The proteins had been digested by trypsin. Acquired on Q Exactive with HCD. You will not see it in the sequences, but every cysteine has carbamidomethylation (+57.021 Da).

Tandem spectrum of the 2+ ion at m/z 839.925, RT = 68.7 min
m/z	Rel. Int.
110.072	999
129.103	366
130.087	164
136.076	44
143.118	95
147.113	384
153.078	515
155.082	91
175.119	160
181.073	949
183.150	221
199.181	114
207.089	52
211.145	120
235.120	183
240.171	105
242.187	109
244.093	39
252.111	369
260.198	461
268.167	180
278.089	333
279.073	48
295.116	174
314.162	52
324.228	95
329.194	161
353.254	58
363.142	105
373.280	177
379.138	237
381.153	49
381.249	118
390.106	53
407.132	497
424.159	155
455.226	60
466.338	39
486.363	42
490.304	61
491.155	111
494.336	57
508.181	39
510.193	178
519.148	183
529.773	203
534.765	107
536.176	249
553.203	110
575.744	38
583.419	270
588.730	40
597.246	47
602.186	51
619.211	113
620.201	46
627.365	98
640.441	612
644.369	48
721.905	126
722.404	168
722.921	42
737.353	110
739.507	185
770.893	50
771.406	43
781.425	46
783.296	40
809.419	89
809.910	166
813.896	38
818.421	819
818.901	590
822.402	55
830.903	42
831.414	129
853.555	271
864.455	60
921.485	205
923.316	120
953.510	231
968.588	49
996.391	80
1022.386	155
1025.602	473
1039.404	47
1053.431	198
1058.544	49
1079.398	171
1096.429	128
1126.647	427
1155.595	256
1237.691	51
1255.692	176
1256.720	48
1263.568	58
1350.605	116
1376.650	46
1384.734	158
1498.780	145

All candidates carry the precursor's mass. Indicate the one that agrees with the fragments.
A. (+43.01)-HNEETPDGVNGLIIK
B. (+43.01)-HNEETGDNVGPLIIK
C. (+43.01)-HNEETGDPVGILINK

Candidate B. Ion matches (b and y): 14 for A, 21 for B and 12 for C.

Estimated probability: 90%
Peak labels:
immonium H 110.072
b1 181.073
y6 640.441
a1 153.078
b3-NH3 407.132
y10 1025.602
y2 260.198
y11 1126.647
y1 147.113
y1-H2O 129.103
b2-NH3 278.089
y8 853.555
y5 583.419
b4-NH3 536.176
internal PL-CO 183.150
y7 739.507
internal GPL 268.167
y3 373.280
y12 1255.692
b2 295.116
b10-NH3 1079.398
y1-NH3 130.087
y13 1384.734
b3 424.159
b9-NH3 1022.386
y14 1498.780
prec-NH3++ 831.414
b10 1096.429
internal PL 211.145
b8-NH3 923.316
internal GPLI 381.249
b4 553.203
y2-H2O 242.187
internal PLI 324.228
internal GP 155.082
y12-H2O 1237.691
y9 968.588
b11++ 597.246
b9 1039.404
y4 486.363
b11-NH3++ 588.730
internal NE 244.093